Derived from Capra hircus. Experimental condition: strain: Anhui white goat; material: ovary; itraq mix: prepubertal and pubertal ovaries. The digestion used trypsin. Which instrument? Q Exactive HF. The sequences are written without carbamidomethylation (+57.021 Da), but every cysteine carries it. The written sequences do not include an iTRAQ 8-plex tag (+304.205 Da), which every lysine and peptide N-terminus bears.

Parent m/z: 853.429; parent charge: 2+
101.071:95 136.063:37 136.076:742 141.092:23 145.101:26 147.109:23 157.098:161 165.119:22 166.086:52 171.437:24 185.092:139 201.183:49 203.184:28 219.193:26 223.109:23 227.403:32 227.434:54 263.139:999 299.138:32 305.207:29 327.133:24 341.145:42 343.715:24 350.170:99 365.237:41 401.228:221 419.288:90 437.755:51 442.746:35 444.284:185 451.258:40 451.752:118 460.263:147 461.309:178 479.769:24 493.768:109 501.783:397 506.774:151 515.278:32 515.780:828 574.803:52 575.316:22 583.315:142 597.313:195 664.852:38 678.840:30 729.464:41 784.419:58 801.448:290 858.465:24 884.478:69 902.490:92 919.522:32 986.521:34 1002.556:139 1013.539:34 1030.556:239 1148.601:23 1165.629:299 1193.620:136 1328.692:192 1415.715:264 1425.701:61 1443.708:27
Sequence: RPQDTQYYSPF, confident
Molecular formula: C71[13C]7H112N19[15N]O23; Monoisotopic mass: 1704.8414 Da; Share of listed intensity explained: 70%; Bonds covered: 8 of 10; Cleavage: one end was not made by the enzyme
Matched peaks:
ion	m/z
immonium Q	101.071
immonium Y	136.076
int SP-28	157.098
y(1)	166.086
int SP	185.092
y(2)	263.139
int YY-28	299.138
int YY	327.133
int PQD	341.145
y(3)	350.170
b(5)-18^2+	442.746
b(5)^2+	451.752
b(1)	461.309
b(6)-18^2+	506.774
b(6)^2+	515.780
b(7)^2+	597.313
b(8)^2+	678.840
b(4)-17	784.419
b(4)	801.448
b(5)-18	884.478
b(5)	902.490
a(6)	1002.556
b(6)-17	1013.539
b(6)	1030.556
a(7)	1165.629
b(7)	1193.620
a(9)	1415.715
b(9)-18	1425.701
b(9)	1443.708